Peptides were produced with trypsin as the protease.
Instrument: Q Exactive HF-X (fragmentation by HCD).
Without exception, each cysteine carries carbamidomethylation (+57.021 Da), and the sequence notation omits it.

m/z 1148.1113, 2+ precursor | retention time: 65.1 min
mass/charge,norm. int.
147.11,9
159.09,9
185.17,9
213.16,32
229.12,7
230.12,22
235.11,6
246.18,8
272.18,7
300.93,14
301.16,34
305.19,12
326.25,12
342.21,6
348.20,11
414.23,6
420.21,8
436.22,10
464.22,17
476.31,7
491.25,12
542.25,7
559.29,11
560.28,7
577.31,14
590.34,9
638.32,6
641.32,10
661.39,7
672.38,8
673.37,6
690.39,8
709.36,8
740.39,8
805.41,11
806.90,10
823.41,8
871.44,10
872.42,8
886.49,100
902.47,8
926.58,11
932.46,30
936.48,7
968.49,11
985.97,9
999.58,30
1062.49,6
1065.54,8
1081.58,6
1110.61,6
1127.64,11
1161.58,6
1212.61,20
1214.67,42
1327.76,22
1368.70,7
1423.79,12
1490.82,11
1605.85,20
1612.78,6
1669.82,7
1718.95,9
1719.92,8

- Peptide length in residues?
  20 amino acid residues.

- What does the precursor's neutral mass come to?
  2294.208 Da, obtained as 2 × (m/z − 1.00728).

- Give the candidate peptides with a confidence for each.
  TQAYLLDYLSQLPQANMVVK 90%

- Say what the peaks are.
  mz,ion
147.11,y1
229.12,internal-LD
230.12,b2
235.11,internal-AY
246.18,y2
301.16,b3
342.21,internal-LLD
348.20,internal-AYL
436.22,a4
464.22,b4
542.25,internal-PQANM
559.29,b5-H2O
560.28,b5-NH3
577.31,b5
590.34,y5
641.32,internal-PQANMV
672.38,b6-H2O
673.37,b6-NH3
690.39,b6
805.41,b7
886.49,y8
968.49,b8
999.58,y9
1081.58,b9
1110.61,y10-NH3
1127.64,y10
1214.67,y11
1327.76,y12
1490.82,y13
1605.85,y14
1718.95,y15